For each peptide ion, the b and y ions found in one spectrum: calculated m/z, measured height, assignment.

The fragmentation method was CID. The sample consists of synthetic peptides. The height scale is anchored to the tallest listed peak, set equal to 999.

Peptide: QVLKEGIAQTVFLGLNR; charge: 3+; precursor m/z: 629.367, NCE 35
228.134 | 24 "b2"
230.137 | 7 "y4++"
286.679 | 1 "y5++"
289.162 | 66 "y2"
328.192 | 12 "b6++"
341.218 | 40 "b3"
360.214 | 32 "y6++"
384.734 | 18 "b7++"
402.246 | 168 "y3"
409.748 | 24 "y7++"
420.253 | 5 "b8++"
459.267 | 904 "y4"
460.272 | 243 "y8++"
469.313 | 22 "b4"
484.282 | 49 "b9++"
524.301 | 67 "y9++"
534.806 | 187 "b10++"
559.819 | 36 "y10++"
572.352 | 270 "y5"
584.340 | 514 "b11++"
598.356 | 33 "b5"
616.362 | 16 "y11++"
657.874 | 212 "b12++"
709.394 | 18 "y13++"
714.417 | 403 "b13++"
719.420 | 999 "y6"
742.927 | 135 "b14++"
768.461 | 35 "b7"
773.441 | 45 "y14++"
799.469 | 99 "b15++"
818.488 | 147 "y7"
829.983 | 252 "y15++"
839.499 | 39 "b8"
856.491 | 63 "b16++"
879.517 | 16 "y16++"
919.536 | 99 "y8"
967.557 | 15 "b9"
1047.595 | 10 "y9"
1068.605 | 11 "b10"
1118.632 | 4 "y10"
1167.673 | 5 "b11"
1314.742 | 14 "b12"
1484.847 | 1 "b14"

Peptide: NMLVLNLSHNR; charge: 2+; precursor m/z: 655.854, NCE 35
246.091 | 225 "b2"
289.162 | 138 "y2"
359.175 | 625 "b3"
426.221 | 238 "y3"
427.236 | 112 "y7++"
458.243 | 267 "b4"
476.770 | 115 "y8++"
513.253 | 440 "y4"
533.312 | 341 "y9++"
571.327 | 130 "b5"
598.832 | 113 "y10++"
626.337 | 290 "y5"
685.370 | 55 "b6"
740.380 | 675 "y6"
798.454 | 130 "b7"
853.464 | 999 "y7"
885.486 | 24 "b8"
952.532 | 605 "y8"
1022.545 | 79 "b9"
1065.616 | 219 "y9"
1136.588 | 49 "b10"

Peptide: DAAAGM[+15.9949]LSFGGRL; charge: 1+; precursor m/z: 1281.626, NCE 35
386.167 | 1 "b5"
402.246 | 5 "y4"
533.202 | 6 "b6"
549.314 | 17 "y5"
636.346 | 21 "y6"
646.286 | 7 "b7"
733.319 | 3 "b8"
749.430 | 39 "y7"
880.387 | 5 "b9"
896.466 | 6 "y8"
937.408 | 7 "b10"
953.487 | 14 "y9"
994.430 | 5 "b11"
1024.524 | 10 "y10"
1095.562 | 27 "y11"
1150.531 | 102 "b12"
1166.599 | 999 "y12"

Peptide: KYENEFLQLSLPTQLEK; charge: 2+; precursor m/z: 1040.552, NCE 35
292.166 | 5 "b2"
389.239 | 52 "y3"
421.208 | 23 "b3"
458.261 | 8 "y8++"
517.298 | 35 "y4"
535.251 | 23 "b4"
583.298 | 4 "b9++"
618.346 | 39 "y5"
626.814 | 1 "b10++"
635.374 | 4 "y11++"
664.294 | 62 "b5"
683.356 | 16 "b11++"
715.398 | 999 "y6"
773.430 | 2 "y13++"
782.406 | 4 "b13++"
811.362 | 105 "b6"
828.483 | 325 "y7"
830.451 | 10 "y14++"
846.436 | 12 "b14++"
894.973 | 13 "y15++"
902.978 | 21 "b15++"
915.515 | 674 "y8"
924.446 | 259 "b7"
967.499 | 57 "b16++"
976.504 | 61 "y16++"
1028.599 | 414 "y9"
1052.505 | 114 "b8"
1156.657 | 311 "y10"
1165.589 | 415 "b9"
1252.621 | 234 "b10"
1269.741 | 320 "y11"
1365.705 | 714 "b11"
1416.810 | 254 "y12"
1462.758 | 15 "b12"
1545.852 | 71 "y13"
1563.805 | 37 "b13"
1659.895 | 108 "y14"
1691.864 | 57 "b14"
1788.938 | 66 "y15"
1804.948 | 62 "b15"
1933.991 | 38 "b16"
1952.001 | 32 "y16"

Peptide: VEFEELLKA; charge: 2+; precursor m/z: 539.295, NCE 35
218.150 | 142 "y2"
229.118 | 354 "b2"
331.234 | 62 "y3"
376.187 | 33 "b3"
425.239 | 52 "y7++"
444.318 | 48 "y4"
489.761 | 8 "y8++"
494.771 | 568 "b8++"
505.229 | 45 "b4"
573.361 | 62 "y5"
634.272 | 71 "b5"
702.403 | 120 "y6"
747.356 | 154 "b6"
849.472 | 999 "y7"
860.440 | 872 "b7"
978.514 | 55 "y8"
988.535 | 24 "b8"

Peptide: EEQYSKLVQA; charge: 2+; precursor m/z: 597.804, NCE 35
218.114 | 410 "y2"
259.092 | 56 "b2"
279.684 | 2 "y5++"
317.182 | 117 "y3"
383.174 | 5 "b6++"
387.151 | 83 "b3"
430.266 | 73 "y4"
439.716 | 38 "b7++"
468.761 | 215 "y8++"
489.251 | 78 "b8++"
533.282 | 47 "y9++"
550.214 | 38 "b4"
553.280 | 999 "b9++"
558.361 | 192 "y5"
637.246 | 74 "b5"
645.393 | 302 "y6"
765.341 | 65 "b6"
808.456 | 215 "y7"
878.425 | 75 "b7"
936.515 | 127 "y8"
977.494 | 698 "b8"
1105.552 | 5 "b9"

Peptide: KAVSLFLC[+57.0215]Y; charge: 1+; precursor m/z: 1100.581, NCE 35
342.112 | 35 "y2"
386.240 | 15 "b4"
455.196 | 36 "y3"
499.324 | 173 "b5"
602.264 | 28 "y4"
646.392 | 384 "b6"
715.348 | 26 "y5"
759.476 | 999 "b7"
802.380 | 60 "y6"
901.449 | 183 "y7"
919.507 | 944 "b8"
972.486 | 24 "y8"

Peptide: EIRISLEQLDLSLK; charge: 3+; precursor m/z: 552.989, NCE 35
174.118 | 1 "y3++"
200.121 | 1 "b3++"
243.134 | 54 "b2"
260.197 | 66 "y2"
288.174 | 7 "y5++"
300.179 | 8 "b5++"
344.716 | 135 "y6++"
347.229 | 314 "y3"
356.721 | 20 "b6++"
399.235 | 24 "b3"
408.745 | 309 "y7++"
421.243 | 202 "b7++"
460.313 | 181 "y4"
473.266 | 121 "y8++"
485.272 | 224 "b8++"
512.319 | 42 "b4"
529.808 | 52 "y9++"
541.814 | 649 "b9++"
573.324 | 15 "y10++"
575.340 | 999 "y5"
599.327 | 135 "b10++"
599.351 | 135 "b5"
629.866 | 420 "y11++"
655.869 | 92 "b11++"
688.424 | 861 "y6"
699.385 | 83 "b12++"
707.917 | 109 "y12++"
712.435 | 109 "b6"
755.927 | 265 "b13++"
764.459 | 13 "y13++"
816.483 | 573 "y7"
841.478 | 121 "b7"
945.525 | 66 "y8"
969.536 | 59 "b8"
1058.609 | 7 "y9"
1145.641 | 1 "y10"
1197.647 | 2 "b10"
1397.763 | 1 "b12"

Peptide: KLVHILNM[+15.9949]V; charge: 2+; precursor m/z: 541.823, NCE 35
242.186 | 25 "b2"
265.122 | 114 "y2"
296.202 | 3 "b5++"
341.255 | 149 "b3"
379.165 | 220 "y3"
409.766 | 60 "b7++"
478.314 | 186 "b4"
483.284 | 999 "b8++"
492.249 | 402 "y4"
591.398 | 351 "b5"
605.333 | 131 "y5"
704.482 | 279 "b6"
742.392 | 260 "y6"
818.525 | 133 "b7"
841.460 | 70 "y7"
954.544 | 52 "y8"
965.560 | 24 "b8"

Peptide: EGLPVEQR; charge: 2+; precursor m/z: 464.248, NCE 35
175.119 | 27 "y1"
187.071 | 68 "b2"
266.148 | 1 "y4++"
300.155 | 108 "b3"
303.178 | 110 "y2"
314.674 | 999 "y5++"
371.216 | 60 "y6++"
397.208 | 3 "b4"
399.727 | 4 "y7++"
432.220 | 325 "y3"
496.277 | 10 "b5"
531.289 | 74 "y4"
625.319 | 10 "b6"
628.341 | 576 "y5"
741.425 | 6 "y6"
753.378 | 4 "b7"
798.447 | 2 "y7"

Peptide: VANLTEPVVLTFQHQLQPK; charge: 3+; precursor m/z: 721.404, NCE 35
243.158 | 1 "y4++"
244.166 | 19 "y2"
285.156 | 99 "b3"
307.187 | 1 "y5++"
372.224 | 11 "y3"
375.716 | 4 "y6++"
398.240 | 120 "b4"
485.308 | 10 "y4"
499.287 | 42 "b5"
513.280 | 6 "y8++"
563.804 | 12 "y9++"
613.367 | 13 "y5"
620.346 | 35 "y10++"
628.330 | 59 "b6"
669.880 | 13 "y11++"
750.426 | 16 "y6"
767.941 | 719 "y13++"
775.422 | 3 "b14++"
824.451 | 23 "b8"
832.462 | 806 "y14++"
839.452 | 3 "b15++"
878.484 | 12 "y7"
895.994 | 4 "b16++"
923.520 | 3 "b9"
939.528 | 462 "y16++"
960.023 | 15 "b17++"
996.549 | 999 "y17++"
1025.553 | 12 "y8"
1032.068 | 148 "y18++"
1036.604 | 4 "b10"
1126.600 | 8 "y9"
1137.651 | 1 "b11"
1239.684 | 5 "y10"
1284.720 | 1 "b12"
1338.753 | 1 "y11"
1534.874 | 1 "y13"

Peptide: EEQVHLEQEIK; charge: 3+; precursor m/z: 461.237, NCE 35
147.113 | 5 "y1"
195.123 | 22 "y3++"
259.092 | 10 "b2"
259.153 | 10 "y4++"
260.197 | 60 "y2"
312.143 | 1 "b5++"
323.674 | 5 "y5++"
368.685 | 1 "b6++"
380.216 | 47 "y6++"
387.151 | 3 "b3"
389.239 | 10 "y3"
433.206 | 5 "b7++"
497.235 | 2 "b8++"
498.280 | 999 "y8++"
517.298 | 77 "y4"
562.309 | 639 "y9++"
618.299 | 12 "b10++"
623.278 | 2 "b5"
646.341 | 16 "y5"
736.362 | 3 "b6"
759.425 | 11 "y6"
865.405 | 2 "b7"
896.484 | 1 "y7"
993.464 | 1 "b8"
995.552 | 1 "y8"
1122.506 | 1 "b9"